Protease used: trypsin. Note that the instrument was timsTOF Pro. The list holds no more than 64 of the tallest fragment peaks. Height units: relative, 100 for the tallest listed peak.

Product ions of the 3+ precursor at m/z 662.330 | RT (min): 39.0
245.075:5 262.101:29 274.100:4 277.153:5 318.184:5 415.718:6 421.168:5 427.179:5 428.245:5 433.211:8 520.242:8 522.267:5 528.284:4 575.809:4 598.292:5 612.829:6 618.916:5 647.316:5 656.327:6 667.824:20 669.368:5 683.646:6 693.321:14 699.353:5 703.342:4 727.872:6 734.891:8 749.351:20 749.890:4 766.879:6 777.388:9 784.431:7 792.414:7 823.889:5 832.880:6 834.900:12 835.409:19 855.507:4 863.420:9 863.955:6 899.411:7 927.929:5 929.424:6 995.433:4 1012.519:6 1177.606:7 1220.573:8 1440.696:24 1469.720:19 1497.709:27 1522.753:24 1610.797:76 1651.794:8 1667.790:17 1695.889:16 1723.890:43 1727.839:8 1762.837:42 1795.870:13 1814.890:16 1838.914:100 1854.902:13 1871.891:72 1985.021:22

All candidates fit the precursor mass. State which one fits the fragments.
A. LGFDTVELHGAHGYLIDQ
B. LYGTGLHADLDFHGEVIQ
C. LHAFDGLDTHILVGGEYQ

The answer is A, LGFDTVELHGAHGYLIDQ. b and y ions with a match: 13 for A, 8 for B and 2 for C.

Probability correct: 98%
Peak assignments:
262.101 y2
1667.790 y15
1814.890 y16
1871.891 y17
318.184 b3
433.211 b4
1012.519 b9
667.824 b13++
1497.709 b14
749.351 b14++
1610.797 b15
1723.890 b16
1838.914 b17
245.075 y2-NH3
899.411 y8-NH3
1854.902 y17-NH3
927.929 y17-NH3++
1469.720 a14
1695.889 a16
656.327 p-H2O+++
277.153 YL internal